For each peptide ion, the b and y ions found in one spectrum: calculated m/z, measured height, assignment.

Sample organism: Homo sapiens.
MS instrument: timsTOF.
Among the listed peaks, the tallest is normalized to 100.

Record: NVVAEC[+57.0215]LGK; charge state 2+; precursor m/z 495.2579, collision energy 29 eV
317.218 39 y3
477.249 45 y4
606.292 30 y5
677.329 93 y6
776.397 100 y7
786.381 46 b7

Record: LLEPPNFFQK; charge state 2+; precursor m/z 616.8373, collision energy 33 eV
356.218 95 b3
569.308 49 y4
683.351 45 y5
780.404 47 y6
811.435 68 b7
877.457 100 y7
1119.583 42 y9

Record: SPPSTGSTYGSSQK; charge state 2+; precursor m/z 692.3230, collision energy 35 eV
369.177 59 b4
506.257 68 y5
878.389 92 b9
914.421 100 y9
1015.469 65 y10
1102.501 70 y11
1199.554 72 y12

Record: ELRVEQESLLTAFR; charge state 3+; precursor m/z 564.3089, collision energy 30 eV
322.187 17 y2
378.206 3 b6 2+
393.224 24 y3
399.235 3 b3
486.243 24 b8 2+
494.272 91 y4
542.785 27 b9 2+
599.327 13 b10 2+
607.356 100 y5
627.346 26 b5
720.440 18 y6
724.896 13 y12 2+
755.405 24 b6
781.438 28 y13 2+
807.472 25 y7
884.447 60 b7
936.515 14 y8
971.479 24 b8
1084.563 68 b9

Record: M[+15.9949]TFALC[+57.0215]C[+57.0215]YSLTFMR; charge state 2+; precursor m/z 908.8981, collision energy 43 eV
249.090 100 b2
396.159 63 b3
453.228 79 y3
467.196 49 b4
554.276 68 y4
580.280 35 b5
667.360 53 y5
740.311 20 b6
754.392 60 y6
917.455 83 y7
1077.486 56 y8
1237.516 53 y9
1350.600 70 y10
1421.637 38 y11

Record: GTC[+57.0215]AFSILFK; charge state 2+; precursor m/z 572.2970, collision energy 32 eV
294.181 60 y2
319.107 56 b3
407.265 58 y3
520.349 100 y4
537.213 44 b5
607.381 40 y5
754.450 69 y6
825.487 70 y7
985.518 35 y8

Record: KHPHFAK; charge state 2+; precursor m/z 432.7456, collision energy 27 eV
266.161 20 b2
363.214 27 b3
365.218 28 y3
500.273 27 b4
502.277 19 y4
599.330 100 y5
718.378 9 b6
736.389 18 y6

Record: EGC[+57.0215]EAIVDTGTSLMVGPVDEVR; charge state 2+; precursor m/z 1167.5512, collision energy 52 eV
347.102 53 b3
476.145 46 b4
518.257 51 y4
547.182 54 b5
660.266 65 b6
714.378 17 y6
759.334 100 b7
771.400 52 y7
870.468 54 y8
874.361 15 b8
975.409 8 b9
1001.508 44 y9
1114.593 34 y10
1201.625 44 y11
1333.594 55 b13
1460.741 44 y14